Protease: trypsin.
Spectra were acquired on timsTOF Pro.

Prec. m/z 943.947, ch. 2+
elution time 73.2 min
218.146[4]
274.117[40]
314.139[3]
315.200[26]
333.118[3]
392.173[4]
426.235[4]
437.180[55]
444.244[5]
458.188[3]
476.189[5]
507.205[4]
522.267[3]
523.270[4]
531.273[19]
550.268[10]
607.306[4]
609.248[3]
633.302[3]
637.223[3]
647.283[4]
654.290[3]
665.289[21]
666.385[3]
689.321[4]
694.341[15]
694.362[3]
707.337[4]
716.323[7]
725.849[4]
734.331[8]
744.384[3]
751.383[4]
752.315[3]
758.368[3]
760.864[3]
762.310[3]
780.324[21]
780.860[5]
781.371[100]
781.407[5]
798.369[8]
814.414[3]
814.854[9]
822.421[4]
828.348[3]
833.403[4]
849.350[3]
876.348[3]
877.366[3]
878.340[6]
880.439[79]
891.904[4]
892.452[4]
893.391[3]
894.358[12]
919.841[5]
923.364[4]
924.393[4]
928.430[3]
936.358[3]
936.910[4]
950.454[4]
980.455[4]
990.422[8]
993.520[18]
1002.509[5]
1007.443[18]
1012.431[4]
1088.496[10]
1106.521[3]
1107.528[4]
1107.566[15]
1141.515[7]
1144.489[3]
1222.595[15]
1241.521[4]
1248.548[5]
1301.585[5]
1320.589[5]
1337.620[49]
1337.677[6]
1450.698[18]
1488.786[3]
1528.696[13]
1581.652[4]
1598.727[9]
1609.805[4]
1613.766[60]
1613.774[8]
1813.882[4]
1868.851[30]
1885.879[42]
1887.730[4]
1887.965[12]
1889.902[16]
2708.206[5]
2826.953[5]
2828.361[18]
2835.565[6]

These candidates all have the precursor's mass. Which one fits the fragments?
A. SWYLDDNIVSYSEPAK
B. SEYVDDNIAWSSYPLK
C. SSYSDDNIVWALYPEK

SWYLDDNIVSYSEPAK, option A.

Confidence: very high, 99%
Assignments: y2 218.146; b2 274.117; y3 315.200; y4-H2O 426.235; b3 437.180; y4 444.244; internal LDDN 458.188; internal YLDD 507.205; a4 522.267; y5 531.273; b4 550.268; b5-H2O 647.283; b5 665.289; y6 694.341; y13(2+) 725.849; b6-H2O 762.310; b6 780.324; y7 781.371; y14-H2O(2+) 798.369; b7-H2O 876.348; y8 880.439; y15-NH3(2+) 891.904; b7 894.358; b8-NH3 990.422; y9 993.520; b8 1007.443; b9-H2O 1088.496; b9 1106.521; y10 1107.566; y11 1222.595; y12-NH3 1320.589; y12 1337.620; y13 1450.698; y14 1613.766